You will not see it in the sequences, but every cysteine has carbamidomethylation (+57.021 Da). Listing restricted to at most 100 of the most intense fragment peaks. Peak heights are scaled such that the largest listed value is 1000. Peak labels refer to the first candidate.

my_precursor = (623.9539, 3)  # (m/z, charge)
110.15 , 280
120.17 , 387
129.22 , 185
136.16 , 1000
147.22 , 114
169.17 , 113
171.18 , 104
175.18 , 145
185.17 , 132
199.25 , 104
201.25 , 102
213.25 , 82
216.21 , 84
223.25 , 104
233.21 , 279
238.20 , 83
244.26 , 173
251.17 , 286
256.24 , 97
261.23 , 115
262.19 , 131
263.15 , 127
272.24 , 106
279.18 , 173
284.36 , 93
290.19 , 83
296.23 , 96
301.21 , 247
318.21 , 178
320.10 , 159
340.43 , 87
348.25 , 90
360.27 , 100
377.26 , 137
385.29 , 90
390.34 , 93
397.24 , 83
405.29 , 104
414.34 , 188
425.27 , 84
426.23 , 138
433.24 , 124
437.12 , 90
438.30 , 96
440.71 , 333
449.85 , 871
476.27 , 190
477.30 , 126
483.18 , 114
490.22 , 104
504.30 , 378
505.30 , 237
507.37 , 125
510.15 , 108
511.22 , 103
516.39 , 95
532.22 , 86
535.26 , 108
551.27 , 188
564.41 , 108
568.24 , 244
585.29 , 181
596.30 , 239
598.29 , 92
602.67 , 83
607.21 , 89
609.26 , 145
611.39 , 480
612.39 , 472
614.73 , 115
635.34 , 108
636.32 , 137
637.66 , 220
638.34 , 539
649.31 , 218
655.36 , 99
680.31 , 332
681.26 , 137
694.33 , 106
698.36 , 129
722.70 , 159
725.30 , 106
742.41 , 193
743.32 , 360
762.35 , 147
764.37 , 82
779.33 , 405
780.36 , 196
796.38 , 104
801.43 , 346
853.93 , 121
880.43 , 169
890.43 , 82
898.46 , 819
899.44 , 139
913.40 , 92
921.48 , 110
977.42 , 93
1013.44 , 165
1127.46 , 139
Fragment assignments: 147.22 (y1) | 244.26 (y2) | 301.21 (y3) | 414.34 (y4) | 551.27 (y5) | 638.34 (y6) | 801.43 (y7) | 898.46 (y8) | 449.85 (y8²⁺) | 1013.44 (y9) | 507.37 (y9²⁺) | 1127.46 (y10) | 564.41 (y10²⁺) | 694.33 (y12²⁺) | 796.38 (y14²⁺) | 279.18 (b2) | 426.23 (b3) | 483.18 (b4) | 596.30 (b5) | 743.32 (b6) | 535.26 (b9²⁺) | 397.24 (y4-NH3) | 725.30 (b6-H2O) | 110.15 (H immonium) | 120.17 (F immonium) | 136.16 (Y immonium) | 899.44 (y8 M+1)
Best hit: YDM(ox)GLFNDPYSHLGPK
Assignment confidence: 0.99
Competing matches: none close
Theoretical neutral mass: 1868.8403 Da
Precursor mass error: -0.2 ppm
Explained intensity: 40%
Cleavages seen: 14 of 15
Observed mass: 1868.840 Da

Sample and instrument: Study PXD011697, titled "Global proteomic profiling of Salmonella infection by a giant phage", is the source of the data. The sample was taken from Salmonella phage SPN3US. Recorded for this sample: material: cells; medium: M9CA medium with glucose. Digest: trypsin. Data acquired on Orbitrap Fusion Lumos. Fragment masses are of low resolution, good to about 0.5 m/z.